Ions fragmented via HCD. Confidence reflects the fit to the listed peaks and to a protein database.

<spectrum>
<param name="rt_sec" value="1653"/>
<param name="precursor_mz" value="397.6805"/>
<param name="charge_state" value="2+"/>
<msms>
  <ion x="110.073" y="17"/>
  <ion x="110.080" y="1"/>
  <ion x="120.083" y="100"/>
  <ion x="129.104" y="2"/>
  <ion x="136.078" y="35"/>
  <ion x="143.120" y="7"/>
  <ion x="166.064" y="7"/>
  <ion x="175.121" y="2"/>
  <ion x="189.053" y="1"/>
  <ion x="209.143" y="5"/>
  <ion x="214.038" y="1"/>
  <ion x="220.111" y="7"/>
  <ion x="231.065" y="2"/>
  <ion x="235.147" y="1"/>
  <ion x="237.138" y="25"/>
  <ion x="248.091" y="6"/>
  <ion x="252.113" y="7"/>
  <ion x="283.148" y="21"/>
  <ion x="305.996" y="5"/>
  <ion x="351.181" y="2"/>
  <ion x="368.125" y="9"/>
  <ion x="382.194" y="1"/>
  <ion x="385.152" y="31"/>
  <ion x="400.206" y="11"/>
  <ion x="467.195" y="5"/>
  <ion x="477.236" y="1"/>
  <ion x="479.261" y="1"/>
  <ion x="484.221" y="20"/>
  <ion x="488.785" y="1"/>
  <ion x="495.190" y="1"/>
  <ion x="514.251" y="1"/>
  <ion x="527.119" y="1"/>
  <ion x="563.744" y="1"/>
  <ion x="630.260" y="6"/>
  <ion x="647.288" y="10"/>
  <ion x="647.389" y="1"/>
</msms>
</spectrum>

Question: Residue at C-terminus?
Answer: Aspartate [D].

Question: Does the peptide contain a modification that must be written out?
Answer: No, nothing to report.

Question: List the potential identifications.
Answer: FYVHND
Confidence: high, 90%
Lower-ranked matches: nothing close

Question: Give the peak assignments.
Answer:
248.091 → y2
385.152 → y3
484.221 → y4
647.288 → y5
231.065 → y2-NH3
368.125 → y3-NH3
467.195 → y4-NH3
630.260 → y5-NH3
283.148 → a2
351.181 → int. VHN
110.073 → immonium H
120.083 → immonium F
136.078 → immonium Y

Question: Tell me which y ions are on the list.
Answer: y2, y3, y4 and y5.

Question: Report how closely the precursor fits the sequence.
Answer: A theoretical m/z of 397.6770 puts the error at +8.7 ppm.

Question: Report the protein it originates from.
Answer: Ras GTPase-activating protein-binding protein 1 (G3BP1, Q13283), residues 124 to 129 (not unique: other genes encoding it, 1).